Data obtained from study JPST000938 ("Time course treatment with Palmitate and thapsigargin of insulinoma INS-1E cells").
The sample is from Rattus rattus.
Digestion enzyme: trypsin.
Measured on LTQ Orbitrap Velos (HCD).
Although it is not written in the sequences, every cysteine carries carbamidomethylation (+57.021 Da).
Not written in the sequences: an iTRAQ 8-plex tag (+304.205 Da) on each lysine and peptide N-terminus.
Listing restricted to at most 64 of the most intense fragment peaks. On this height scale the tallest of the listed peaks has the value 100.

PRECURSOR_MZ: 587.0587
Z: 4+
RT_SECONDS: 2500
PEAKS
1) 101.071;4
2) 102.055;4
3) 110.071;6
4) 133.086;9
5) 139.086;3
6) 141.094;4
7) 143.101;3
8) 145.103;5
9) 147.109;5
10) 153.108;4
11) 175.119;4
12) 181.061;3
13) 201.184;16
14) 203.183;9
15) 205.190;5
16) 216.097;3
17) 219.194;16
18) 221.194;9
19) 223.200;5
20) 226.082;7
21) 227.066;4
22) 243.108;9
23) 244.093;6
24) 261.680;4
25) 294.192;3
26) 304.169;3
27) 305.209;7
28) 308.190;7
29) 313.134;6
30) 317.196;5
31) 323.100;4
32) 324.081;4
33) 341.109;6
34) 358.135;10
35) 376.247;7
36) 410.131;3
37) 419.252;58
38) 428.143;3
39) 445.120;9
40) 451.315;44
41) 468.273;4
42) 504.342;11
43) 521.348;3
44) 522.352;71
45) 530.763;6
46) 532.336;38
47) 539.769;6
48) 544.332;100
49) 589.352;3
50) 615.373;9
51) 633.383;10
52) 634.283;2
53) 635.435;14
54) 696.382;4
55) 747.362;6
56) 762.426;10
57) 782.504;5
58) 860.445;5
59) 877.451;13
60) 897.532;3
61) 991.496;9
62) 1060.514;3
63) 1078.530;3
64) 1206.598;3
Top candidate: NLTEDNSQNQDFIAK
Posterior probability: 99%
Calculated mass: 2344.2120 Da
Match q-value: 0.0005
Measured neutral mass: 2344.206 Da
Residues the ladder does not order: Q8-Q10
Fragment ions: Q immonium (101.071); E immonium (102.055); int(SQ) (216.097); int(QN) (243.108); int(QD) (244.093); y2^2+ (261.680); cleaved tag (305.209); int(NQD) (358.135); b1 (419.252); y1 (451.315); a2 (504.342); y2 (522.352); b2 (532.336); b3-18 (615.373); b3 (633.383); y3 (635.435); b4 (762.426); y4 (782.504); b5 (877.451); y5 (897.532); b6 (991.496); b7-18 (1060.514); b7 (1078.530)